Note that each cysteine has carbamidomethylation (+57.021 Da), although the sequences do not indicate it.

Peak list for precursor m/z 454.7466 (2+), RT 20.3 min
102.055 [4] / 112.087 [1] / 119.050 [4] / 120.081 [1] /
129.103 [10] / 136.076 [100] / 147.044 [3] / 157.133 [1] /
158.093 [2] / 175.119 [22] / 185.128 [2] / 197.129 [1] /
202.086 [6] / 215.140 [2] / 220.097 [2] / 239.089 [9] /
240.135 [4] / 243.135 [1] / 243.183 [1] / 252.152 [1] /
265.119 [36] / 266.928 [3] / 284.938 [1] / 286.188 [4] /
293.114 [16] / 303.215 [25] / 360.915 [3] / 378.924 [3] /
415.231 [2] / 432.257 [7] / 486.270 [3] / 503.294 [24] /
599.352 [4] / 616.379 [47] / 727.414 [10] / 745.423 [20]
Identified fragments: y1 +R = 175.119, y2 +K = 303.215, y3 +E = 432.257, y4 +A = 503.294, y4²⁺ = 252.152, y5 +L = 616.379, y6 +E = 745.423, b2 +YE = 293.114, y1-NH3 = 158.093, y2-NH3 = 286.188, y3-NH3 = 415.231, y4-NH3 = 486.270, y5-NH3 = 599.352, y6-H2O = 727.414, a2 = 265.119, internal-LA-CO = 157.133, internal-LA = 185.128, internal-EL-CO = 215.140, internal-EL = 243.135, Imm-E = 102.055, Imm-R-NH3 = 112.087, Imm-Y = 136.076
First choice: YELAEKR [very strong]
Modifications: none | Chemical formula: C40H65N11O13 | Calculated monoisotopic mass: 907.4763 Da | Backbone bonds with an ion: 6 of 6 | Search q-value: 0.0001 | Precursor neutral mass: 907.479 Da

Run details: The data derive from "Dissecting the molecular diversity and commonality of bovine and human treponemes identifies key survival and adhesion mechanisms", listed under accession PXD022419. Sample conditions: material: cell pellet. Digestion was done with trypsin. Measured on Q Exactive.